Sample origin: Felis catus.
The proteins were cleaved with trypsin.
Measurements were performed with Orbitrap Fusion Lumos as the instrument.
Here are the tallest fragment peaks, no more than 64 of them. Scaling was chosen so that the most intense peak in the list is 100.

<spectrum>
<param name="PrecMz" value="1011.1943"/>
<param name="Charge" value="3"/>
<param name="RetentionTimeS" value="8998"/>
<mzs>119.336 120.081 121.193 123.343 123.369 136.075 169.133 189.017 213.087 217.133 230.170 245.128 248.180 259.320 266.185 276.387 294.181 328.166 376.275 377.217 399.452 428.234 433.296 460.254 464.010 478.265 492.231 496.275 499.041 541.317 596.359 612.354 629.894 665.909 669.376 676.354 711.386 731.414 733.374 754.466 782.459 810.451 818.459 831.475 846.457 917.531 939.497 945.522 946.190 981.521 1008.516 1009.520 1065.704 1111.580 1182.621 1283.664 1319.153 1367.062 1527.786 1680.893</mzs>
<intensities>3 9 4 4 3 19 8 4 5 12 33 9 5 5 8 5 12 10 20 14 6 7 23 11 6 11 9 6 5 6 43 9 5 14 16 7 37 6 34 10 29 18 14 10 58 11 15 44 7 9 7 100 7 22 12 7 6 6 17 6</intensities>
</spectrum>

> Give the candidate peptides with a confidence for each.
[TMT6plex]-M[Oxidation]DIAGIYPPVTTPFTATAEVDYGK[TMT6plex]
Estimated probability: 99%
Close rivals: none in contention

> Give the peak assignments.
| m/z | ion |
|---|---|
| 1009.520 | b7 |
| 846.457 | b6 |
| 945.522 | b7-64 |
| 596.359 | y3 |
| 711.386 | y4 |
| 733.374 | b5 |
| 230.170 | intact tag |
| 782.459 | b6-64 |
| 433.296 | y2 |
| 1111.580 | y8 |
| 376.275 | y1 |
| 136.075 | imm Y |
| 810.451 | y5 |
| 1527.786 | y12 |
| 669.376 | b5-64 |
| 939.497 | y6 |
| 818.459 | a6 |
| 1182.621 | y9 |
| 217.133 | internal PF-28 |
| 294.181 | internal PPV |
| 245.128 | internal PF |
| 612.354 | b4-64 |
| 492.231 | b2 |
| 120.081 | imm F |
| 981.521 | a7 |
| 676.354 | b4 |
| 1283.664 | y10 |
| 428.234 | b2-64 |
| 541.317 | b3-64 |
| 496.275 | internal PPVTT |

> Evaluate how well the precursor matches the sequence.
The m/z should be 1011.1961 in theory, so the error is -1.8 ppm.

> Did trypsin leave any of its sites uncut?
No site was missed.